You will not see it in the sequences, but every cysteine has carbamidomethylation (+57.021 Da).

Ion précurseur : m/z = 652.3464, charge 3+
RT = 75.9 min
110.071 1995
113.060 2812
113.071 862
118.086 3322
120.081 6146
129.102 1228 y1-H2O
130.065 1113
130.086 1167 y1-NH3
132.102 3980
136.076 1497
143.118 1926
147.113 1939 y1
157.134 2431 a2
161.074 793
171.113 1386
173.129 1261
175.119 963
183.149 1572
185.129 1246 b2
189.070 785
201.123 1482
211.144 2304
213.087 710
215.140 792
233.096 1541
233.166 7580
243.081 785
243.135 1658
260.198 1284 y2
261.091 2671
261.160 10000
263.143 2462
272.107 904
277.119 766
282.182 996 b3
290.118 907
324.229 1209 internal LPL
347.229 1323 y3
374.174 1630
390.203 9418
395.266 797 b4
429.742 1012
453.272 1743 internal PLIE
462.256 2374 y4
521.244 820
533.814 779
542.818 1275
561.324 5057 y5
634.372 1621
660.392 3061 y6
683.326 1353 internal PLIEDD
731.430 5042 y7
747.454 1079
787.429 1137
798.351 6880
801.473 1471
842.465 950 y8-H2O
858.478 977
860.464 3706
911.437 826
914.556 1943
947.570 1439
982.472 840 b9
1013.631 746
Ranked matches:
1. ALPLIEDDDIEAVVDSLK [confident]
Modified residues: none
Molecular formula: C86H143N19O32
Calculated monoisotopic mass: 1954.0147 Da
Error: +1.4 ppm
Explained intensity: 25%
Bond coverage: 11 of 17
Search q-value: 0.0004
Protein match: Aminotransferase class I/II-fold pyridoxal phosphate-dependent enzyme (GQ588_13320, A0A857DLR6)
Cleavage: one end was not made by the enzyme
Residues the ladder does not order: A1-L2, I5-D9, I10-E11

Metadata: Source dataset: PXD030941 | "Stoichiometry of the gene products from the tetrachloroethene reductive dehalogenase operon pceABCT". The specimen is from Dehalobacter restrictus. enzyme=trypsin. MS/MS on Orbitrap Exploris 480, fragmentation by HCD.